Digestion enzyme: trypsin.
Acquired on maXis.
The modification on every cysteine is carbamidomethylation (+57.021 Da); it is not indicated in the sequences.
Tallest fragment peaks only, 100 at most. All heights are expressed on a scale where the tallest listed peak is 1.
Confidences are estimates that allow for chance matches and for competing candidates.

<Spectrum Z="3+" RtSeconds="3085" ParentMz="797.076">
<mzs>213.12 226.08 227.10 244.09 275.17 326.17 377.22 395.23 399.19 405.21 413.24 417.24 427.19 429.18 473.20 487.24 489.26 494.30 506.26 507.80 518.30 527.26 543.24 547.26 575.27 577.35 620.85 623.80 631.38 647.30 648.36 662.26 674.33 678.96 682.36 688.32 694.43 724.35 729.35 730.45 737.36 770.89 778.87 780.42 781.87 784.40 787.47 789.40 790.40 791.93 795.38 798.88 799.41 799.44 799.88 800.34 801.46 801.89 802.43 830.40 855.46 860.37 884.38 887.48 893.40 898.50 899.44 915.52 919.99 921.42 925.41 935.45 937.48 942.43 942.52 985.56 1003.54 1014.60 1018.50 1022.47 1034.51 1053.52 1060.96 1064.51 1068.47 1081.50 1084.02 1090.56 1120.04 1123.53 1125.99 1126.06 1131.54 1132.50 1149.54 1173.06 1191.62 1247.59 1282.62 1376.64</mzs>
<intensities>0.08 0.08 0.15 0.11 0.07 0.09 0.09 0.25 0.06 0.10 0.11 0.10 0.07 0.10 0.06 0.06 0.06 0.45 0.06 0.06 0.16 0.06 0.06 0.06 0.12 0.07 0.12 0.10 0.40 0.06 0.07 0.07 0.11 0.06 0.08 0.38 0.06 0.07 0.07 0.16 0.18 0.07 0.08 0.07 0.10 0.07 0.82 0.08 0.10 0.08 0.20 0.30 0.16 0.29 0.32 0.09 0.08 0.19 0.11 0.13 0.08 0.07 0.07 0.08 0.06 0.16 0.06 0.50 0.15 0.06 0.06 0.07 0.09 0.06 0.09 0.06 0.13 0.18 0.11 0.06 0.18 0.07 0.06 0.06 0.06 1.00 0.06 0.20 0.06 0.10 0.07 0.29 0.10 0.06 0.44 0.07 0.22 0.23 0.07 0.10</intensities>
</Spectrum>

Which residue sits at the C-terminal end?
It is lysine (K).

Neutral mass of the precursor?
2388.206 Da, which is the difference m/z − 1.00728 multiplied by 3.

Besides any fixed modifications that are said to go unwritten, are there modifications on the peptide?
Yep: oxidation on M9.

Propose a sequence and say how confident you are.
IGVVAHFYM(+15.99)DPEVQGVLTAAQK
Reliability: firm

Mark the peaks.
y2 275.17
internal PEV 326.17
y4 417.24
y10^2+ 507.80
y5 518.30
b10^2+ 575.27
b6 577.35
y12^2+ 620.85
b11^2+ 623.80
y6 631.38
b12^2+ 688.32
y7 730.45
y8 787.47
b14^2+ 801.89
b15^2+ 830.40
b8 887.48
y9-NH3 898.50
y9 915.52
y10 1014.60
b9 1034.51
b10-H2O 1131.54
b10 1149.54

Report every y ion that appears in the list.
y2, y4, y5, y6, y7, y8, y9, y10 and y12.